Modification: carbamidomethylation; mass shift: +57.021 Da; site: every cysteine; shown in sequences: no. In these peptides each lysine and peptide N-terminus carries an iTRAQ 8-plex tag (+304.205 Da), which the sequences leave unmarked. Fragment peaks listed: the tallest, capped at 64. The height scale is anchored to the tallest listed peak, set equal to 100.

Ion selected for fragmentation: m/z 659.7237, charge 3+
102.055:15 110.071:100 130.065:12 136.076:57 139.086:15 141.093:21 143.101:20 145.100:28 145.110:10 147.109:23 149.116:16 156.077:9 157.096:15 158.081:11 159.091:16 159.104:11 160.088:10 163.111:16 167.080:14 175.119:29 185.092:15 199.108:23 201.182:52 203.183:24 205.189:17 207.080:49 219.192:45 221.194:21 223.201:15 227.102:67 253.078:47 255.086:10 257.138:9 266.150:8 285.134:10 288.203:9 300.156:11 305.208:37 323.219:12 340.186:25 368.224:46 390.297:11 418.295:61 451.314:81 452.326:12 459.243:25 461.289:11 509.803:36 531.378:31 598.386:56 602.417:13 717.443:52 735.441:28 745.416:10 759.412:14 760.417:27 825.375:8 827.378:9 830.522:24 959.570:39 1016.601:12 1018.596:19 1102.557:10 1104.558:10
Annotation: 451.31 [y1 +K]; 598.39 [y2 +F]; 735.44 [y3 +H]; 368.22 [y3^2+]; 1018.60 [y6 +PSV]; 509.80 [y6^2+]; 418.30 [b1 +L]; 531.38 [b2 +L]; 602.42 [b3 +A]; 717.44 [b4 +D]; 830.52 [b5 +L]; 959.57 [b6 +E]; 390.30 [a1]; 300.16 [internal LAD]; 340.19 [internal LEP]; 102.06 [imm E]; 110.07 [imm H]
Best hit: LLADLEPSVHFK [99%]
Theoretical neutral mass: 1976.1556 Da
Source protein: Collagen alpha-1(XVI) chain (C7M84_023330, A0A3R7PV40)
Residues: 146-157
Taxon: Penaeus vannamei
Stretches of unproven order: P7-V9

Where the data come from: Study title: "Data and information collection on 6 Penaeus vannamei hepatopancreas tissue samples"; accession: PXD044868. Species sampled: Penaeus vannamei. Experimental condition: material: hepatopancreas; treatment: white spot syndrome virus infection; time: 12 h post infection. The digestion used trypsin. The data come from Q Exactive HF.